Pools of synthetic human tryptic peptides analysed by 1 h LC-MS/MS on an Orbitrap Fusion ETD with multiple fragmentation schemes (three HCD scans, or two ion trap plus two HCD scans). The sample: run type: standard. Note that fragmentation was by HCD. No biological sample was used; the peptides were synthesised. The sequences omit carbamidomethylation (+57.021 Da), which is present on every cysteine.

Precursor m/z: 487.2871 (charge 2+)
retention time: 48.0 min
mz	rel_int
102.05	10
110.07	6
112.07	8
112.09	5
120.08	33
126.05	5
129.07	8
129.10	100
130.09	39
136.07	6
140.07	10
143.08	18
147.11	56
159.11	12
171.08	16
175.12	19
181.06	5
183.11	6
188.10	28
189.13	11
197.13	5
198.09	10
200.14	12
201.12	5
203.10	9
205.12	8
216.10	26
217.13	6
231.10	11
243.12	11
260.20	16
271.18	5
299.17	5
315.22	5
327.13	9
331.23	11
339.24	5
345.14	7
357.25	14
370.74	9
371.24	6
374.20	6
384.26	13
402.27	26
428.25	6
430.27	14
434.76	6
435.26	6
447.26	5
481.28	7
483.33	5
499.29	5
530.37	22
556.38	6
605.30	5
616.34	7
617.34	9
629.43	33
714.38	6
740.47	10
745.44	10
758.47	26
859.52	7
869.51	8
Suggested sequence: NTEVKAALK
Reliability: 0.99
Mods: none
Chemical formula: C42H76N12O14
Error: -0.8 ppm
Explained intensity: 63%
Cleavages seen: 8 of 8
Observed mass: 972.560 Da
Order not fixed by the main ion series: none
Interpreted peaks: immonium E at 102.05 | y1-H2O at 129.10 | y1-NH3 at 130.09 | internal AA at 143.08 | y1 at 147.11 | a2 at 188.10 | b2-H2O at 198.09 | internal KA at 200.14 | internal TE-CO at 203.10 | b2 at 216.10 | internal TE at 231.10 | y2 at 260.20 | internal KAA at 271.18 | y6++ at 315.22 | b3-H2O at 327.13 | y3 at 331.23 | b3 at 345.14 | y7-H2O++ at 370.74 | y4 at 402.27 | internal EVKA at 428.25 | y8++ at 430.27 | y5 at 530.37 | y6 at 629.43 | b7 at 714.38 | y7-H2O at 740.47 | y7 at 758.47 | y8 at 859.52